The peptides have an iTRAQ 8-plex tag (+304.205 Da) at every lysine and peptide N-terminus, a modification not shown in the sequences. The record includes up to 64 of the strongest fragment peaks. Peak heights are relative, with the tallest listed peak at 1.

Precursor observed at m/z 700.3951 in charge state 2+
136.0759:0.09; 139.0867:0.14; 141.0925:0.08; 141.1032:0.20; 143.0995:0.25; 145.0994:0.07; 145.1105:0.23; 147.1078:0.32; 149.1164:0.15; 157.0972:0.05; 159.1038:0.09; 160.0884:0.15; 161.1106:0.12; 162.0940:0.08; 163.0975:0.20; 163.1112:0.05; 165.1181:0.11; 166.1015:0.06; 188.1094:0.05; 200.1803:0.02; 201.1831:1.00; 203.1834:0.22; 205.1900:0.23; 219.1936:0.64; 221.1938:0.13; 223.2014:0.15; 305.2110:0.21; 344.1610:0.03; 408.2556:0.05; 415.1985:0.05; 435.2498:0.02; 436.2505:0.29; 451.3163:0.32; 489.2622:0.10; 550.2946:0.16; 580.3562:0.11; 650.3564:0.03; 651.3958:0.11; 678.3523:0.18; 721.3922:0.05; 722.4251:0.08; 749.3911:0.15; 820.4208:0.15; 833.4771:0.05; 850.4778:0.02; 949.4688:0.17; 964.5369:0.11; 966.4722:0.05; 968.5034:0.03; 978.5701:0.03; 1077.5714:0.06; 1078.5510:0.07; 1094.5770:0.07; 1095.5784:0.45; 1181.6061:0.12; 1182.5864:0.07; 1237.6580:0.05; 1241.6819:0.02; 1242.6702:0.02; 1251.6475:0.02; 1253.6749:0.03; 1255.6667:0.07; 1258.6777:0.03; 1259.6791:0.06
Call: MNQAAEK, 0.99
Mods: only the fixed ones
Formula: C45[13C]14H102N16[15N]2O18S
Mass error: +0.4 ppm
Explained intensity: 26%
Backbone bonds with an ion: 6 of 6
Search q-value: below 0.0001
Source protein: Synapsin-1 (A0A3Q1EWT8)
Taxon: Acanthochromis polyacanthus
Precursor neutral mass: 1398.776 Da
Order not fixed by the main ion series: none
Matched peaks: y1+ 451.32, y2+ 580.36, y3+ 651.40, y4+ 722.43, y5+ 850.48, y6+ 964.54, b1+ 436.25, b2+ 550.29, b3+ 678.35, b4+ 749.39, b5+ 820.42, b6+ 949.47, y5-NH3+ 833.48, a1+ 408.26, a3+ 650.36, a4+ 721.39, tag ion 305.21

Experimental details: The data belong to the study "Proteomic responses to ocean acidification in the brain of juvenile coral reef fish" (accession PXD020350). The analysed material came from Acanthochromis polyacanthus. The proteins underwent trypsin digestion. Instrument used: Q Exactive HF.